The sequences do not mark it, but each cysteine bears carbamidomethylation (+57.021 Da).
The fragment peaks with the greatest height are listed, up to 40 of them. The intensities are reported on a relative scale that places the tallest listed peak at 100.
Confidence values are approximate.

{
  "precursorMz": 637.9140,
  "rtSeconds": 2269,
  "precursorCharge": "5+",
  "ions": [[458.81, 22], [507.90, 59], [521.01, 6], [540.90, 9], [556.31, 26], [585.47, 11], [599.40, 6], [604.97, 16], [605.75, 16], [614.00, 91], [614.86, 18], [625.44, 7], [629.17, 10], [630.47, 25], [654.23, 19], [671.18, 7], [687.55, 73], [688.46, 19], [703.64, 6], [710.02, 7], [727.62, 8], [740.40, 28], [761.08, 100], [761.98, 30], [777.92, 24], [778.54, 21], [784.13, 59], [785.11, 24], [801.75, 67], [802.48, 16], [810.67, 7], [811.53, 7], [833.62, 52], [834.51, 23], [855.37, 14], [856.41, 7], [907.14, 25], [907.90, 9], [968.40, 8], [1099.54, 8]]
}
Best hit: not identified

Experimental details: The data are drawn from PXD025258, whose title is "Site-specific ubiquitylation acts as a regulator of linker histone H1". The sample: method: intact protein mass, micrOTOF II ESI-TOF. Digestion was done with trypsin. Tandem mass spectra were obtained by CID. MS2 resolution: low (0.5 m/z tolerance).